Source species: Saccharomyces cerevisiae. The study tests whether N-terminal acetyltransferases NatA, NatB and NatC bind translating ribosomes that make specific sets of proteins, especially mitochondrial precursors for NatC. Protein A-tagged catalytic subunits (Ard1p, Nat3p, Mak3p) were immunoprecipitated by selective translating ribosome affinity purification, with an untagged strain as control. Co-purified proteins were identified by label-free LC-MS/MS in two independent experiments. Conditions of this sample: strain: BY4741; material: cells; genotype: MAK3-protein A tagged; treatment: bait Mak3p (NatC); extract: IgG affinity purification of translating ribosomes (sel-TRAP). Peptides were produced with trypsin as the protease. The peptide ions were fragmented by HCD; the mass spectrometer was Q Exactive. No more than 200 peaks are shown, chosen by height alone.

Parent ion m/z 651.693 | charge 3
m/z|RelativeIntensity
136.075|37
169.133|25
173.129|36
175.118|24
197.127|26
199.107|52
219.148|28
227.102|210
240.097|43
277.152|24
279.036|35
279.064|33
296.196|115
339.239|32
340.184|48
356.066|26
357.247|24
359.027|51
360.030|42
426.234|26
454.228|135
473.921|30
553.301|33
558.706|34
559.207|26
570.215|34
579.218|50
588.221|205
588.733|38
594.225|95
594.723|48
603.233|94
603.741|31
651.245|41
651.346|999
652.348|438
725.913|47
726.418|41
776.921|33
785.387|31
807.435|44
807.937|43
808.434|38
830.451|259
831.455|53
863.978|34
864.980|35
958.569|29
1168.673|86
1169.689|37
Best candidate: PEIYGPQPLKPLNTVMR - 0.90
Mods: none | Molecular formula: C89H145N23O24S | Monoisotopic mass: 1952.0554 Da | Explained intensity: 29% | Bond coverage: 7 of 16 | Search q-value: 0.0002
Marked peaks:
imm. Y: 136.08
y1: 175.12
a2: 199.11
b2: 227.10
int IY: 277.15
int PLK: 339.24
b3: 340.18
int PLNT: 426.23
b10-H2O 2+: 553.30
y13 2+: 725.91
y13 2+ isotope: 726.42
b7: 785.39
y14 2+: 807.44
y14 2+ isotope: 807.94
y14 2+ 2nd isotope: 808.43
y7: 830.45
y7 isotope: 831.46
y15 2+: 863.98
y8: 958.57
y10: 1168.67